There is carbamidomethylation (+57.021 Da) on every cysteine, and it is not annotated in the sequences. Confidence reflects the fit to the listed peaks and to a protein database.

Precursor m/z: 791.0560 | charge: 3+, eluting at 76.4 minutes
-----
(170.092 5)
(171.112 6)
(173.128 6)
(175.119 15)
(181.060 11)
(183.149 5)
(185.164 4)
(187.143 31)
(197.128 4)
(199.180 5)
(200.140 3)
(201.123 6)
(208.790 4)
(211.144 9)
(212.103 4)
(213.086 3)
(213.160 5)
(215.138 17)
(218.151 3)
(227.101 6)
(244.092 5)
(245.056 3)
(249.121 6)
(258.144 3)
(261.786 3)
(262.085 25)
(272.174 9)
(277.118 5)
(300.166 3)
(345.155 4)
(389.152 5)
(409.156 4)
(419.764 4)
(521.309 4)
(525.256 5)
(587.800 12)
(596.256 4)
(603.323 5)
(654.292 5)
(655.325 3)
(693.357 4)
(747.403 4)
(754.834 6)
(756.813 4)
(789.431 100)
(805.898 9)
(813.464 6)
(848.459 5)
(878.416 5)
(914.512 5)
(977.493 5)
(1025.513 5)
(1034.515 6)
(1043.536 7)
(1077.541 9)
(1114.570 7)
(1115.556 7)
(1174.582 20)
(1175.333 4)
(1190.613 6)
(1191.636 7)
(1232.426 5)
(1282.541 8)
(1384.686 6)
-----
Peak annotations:
* 175.119 = y1 +R
* 603.323 = y4 +WIE
* 813.464 = y6 +PI
* 914.512 = y7 +T
* 1043.536 = y8 +E
* 1190.613 = y9 +F
* 1384.686 = y11 +GH
* 805.898 = y13 2+ +PE
* 215.138 = b2 +TL
* 1034.515 = b19 2+
* 655.325 = y10-H2O 2+
* 197.128 = b2-H2O
* 1025.513 = b19-H2O 2+
* 187.143 = a2
Match: TLVSSSADPEGHFETPIWIER
Est. probability: 99%
Chemical formula: C106H159N27O35
Bonds covered: 10 of 20
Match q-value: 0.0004
Organism: Homo sapiens
Observed mass: 2370.146 Da
Cleavage: one end was not made by the enzyme
Order not fixed by the main ion series: T1-L2, V3-D8, P9-E10, G11-H12, P16-I17, W18-I19

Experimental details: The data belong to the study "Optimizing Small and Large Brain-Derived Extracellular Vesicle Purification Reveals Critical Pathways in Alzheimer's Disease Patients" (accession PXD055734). The material is from Homo sapiens. The sample: material: brain-derived extracellular vesicles (prefrontal cortex, post-mortem); clinical group: Alzheimer's disease; extract: enriched-large extracellular vesicles; brain dissociation enzyme: collagenase. The proteins underwent trypsin digestion. Instrument: Q Exactive, HCD.